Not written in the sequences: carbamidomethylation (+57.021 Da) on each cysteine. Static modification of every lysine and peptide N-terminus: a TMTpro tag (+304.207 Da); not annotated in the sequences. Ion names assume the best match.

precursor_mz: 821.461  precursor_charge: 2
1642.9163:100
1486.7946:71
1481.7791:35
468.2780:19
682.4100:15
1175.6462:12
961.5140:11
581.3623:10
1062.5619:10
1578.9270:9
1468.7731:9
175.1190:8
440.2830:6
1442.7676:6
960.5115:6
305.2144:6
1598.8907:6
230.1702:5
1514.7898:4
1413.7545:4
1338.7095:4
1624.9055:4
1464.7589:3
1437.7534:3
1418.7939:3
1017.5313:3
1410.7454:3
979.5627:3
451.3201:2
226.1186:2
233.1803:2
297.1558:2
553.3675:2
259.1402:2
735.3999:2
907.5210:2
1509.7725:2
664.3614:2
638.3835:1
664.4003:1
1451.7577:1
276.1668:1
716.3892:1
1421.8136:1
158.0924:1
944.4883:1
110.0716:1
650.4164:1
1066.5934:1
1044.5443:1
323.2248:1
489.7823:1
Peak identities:
y1-NH3: 158.0924
y1: 175.1190
y2-NH3: 259.1402
y2: 276.1668
int PQA: 297.1558
tag ion: 305.2144
a1: 440.2830
b1: 468.2780
a2: 553.3675
b2: 581.3623
y6: 664.3614
b3-H2O: 664.4003
b3: 682.4100
y7: 735.3999
b5: 907.5210
y9: 960.5115
Match: YITPQASSTLTR
Probability: 0.99
Runners-up: nothing close
Modifications: only the fixed ones; Chemical formula: C66[13C]7H121N17[15N]2O23; Cleavages seen: 7 of 11; Protein: Armadillo repeat protein deleted in velo-cardio-facial syndrome isoform X1 (ARVCF, A0A9F5MR08); Taxon: Python bivittatus; Order not shown by the fragments: P4-Q5, S7-L10

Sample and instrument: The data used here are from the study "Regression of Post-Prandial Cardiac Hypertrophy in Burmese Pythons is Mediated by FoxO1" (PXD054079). The sample under study is from Python bivittatus. Sample details: material: heart ventricle tissue; mixed: pooled feeding timepoints (TMT multiplex). Digestion: trypsin. Data were collected on Q Exactive HF-X. Fragment m/z values are singly charged equivalents where a charge could be assigned, and as recorded otherwise.